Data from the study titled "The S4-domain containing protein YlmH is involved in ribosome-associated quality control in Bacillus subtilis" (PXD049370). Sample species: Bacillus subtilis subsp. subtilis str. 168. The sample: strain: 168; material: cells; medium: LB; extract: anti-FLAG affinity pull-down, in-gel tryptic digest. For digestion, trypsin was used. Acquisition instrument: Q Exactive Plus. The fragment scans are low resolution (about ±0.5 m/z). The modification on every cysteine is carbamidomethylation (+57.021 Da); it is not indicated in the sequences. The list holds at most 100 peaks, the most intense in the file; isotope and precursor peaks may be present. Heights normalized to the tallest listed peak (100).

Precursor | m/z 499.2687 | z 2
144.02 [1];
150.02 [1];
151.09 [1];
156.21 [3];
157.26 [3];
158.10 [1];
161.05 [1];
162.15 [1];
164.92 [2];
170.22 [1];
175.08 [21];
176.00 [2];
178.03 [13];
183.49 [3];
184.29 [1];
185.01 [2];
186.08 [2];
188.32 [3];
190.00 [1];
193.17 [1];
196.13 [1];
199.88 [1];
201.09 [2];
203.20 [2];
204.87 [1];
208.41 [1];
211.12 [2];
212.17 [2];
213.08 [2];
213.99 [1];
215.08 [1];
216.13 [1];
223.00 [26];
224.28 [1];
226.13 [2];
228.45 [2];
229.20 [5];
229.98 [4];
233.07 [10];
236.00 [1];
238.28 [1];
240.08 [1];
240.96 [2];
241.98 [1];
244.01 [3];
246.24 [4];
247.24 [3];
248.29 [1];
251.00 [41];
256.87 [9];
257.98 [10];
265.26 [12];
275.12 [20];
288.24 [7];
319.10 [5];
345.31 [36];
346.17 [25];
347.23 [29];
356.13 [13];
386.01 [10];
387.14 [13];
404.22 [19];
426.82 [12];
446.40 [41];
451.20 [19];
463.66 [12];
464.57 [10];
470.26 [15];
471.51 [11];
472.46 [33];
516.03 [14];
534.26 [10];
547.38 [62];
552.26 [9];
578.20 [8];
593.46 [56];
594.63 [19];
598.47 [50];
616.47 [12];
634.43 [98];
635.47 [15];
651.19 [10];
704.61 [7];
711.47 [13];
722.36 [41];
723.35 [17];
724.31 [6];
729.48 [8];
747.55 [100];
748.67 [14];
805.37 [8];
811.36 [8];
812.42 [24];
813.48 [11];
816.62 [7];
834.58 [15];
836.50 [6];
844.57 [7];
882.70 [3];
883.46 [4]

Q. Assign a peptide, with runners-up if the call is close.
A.
#1 YSLSTVTAR (0.99)

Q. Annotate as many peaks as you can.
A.
y1-H2O: 157.26
y1: 175.08
y2-NH3: 229.20
b2-H2O: 233.07
y2: 246.24
b2: 251.00
y3: 347.23
y4: 446.40
b4: 451.20
b5-H2O: 534.26
y5: 547.38
b5: 552.26
y6-H2O: 616.47
y6: 634.43
y6 isotope: 635.47
b6: 651.19
y7-H2O: 729.48
y7: 747.55
y7 isotope: 748.67
b8-H2O: 805.37
y8-H2O: 816.62
y8: 834.58

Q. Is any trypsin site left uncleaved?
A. There are none.